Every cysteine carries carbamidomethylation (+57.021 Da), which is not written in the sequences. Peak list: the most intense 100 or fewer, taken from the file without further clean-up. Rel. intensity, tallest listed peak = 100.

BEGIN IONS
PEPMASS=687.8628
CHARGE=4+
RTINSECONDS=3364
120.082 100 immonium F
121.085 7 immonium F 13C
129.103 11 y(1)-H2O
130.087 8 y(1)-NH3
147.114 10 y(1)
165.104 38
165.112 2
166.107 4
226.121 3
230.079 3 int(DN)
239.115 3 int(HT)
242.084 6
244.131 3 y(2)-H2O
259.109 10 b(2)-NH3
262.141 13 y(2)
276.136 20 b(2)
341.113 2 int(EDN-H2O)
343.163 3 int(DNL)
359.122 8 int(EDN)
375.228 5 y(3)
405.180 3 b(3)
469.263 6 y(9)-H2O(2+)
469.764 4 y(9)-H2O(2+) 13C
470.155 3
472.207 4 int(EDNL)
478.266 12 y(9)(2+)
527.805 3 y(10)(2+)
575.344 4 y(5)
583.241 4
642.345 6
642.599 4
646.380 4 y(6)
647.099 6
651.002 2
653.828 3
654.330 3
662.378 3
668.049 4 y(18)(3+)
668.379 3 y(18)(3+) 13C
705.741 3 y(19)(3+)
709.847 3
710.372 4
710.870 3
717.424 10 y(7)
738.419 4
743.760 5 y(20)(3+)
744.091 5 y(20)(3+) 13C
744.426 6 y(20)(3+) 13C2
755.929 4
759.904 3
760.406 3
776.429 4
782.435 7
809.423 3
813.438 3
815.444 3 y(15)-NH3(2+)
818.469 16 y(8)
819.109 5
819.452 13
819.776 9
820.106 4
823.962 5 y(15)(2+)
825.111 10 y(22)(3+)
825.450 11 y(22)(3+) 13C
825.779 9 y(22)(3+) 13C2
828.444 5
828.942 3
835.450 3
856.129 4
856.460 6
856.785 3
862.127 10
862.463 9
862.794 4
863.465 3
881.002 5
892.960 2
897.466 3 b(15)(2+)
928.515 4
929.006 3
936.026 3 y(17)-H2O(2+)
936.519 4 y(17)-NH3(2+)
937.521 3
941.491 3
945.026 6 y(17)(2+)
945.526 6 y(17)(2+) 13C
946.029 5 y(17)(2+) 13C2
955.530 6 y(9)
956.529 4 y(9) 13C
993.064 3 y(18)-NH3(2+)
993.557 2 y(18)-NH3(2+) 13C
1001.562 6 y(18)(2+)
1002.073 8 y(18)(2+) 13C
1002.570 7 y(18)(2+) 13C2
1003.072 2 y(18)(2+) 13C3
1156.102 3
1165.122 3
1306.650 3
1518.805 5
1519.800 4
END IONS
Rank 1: FQEDNLLELHRADLVHTAASLLDK (prob. 0.99)
Share of listed intensity explained: 62% | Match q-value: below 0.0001 | Species: Trichoplusia ni

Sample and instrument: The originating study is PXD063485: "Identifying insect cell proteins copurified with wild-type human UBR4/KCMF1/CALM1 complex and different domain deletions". Sample species: Trichoplusia ni. Conditions of this sample: strain: High Five cells; material: purified recombinant human UBR4/KCMF1/CALM1 complex with copurified insect proteins; extract: HisTrap affinity and size-exclusion purification. Digestion was done with trypsin. The fragmentation method was HCD, and the measurements were made on Orbitrap Exploris 480.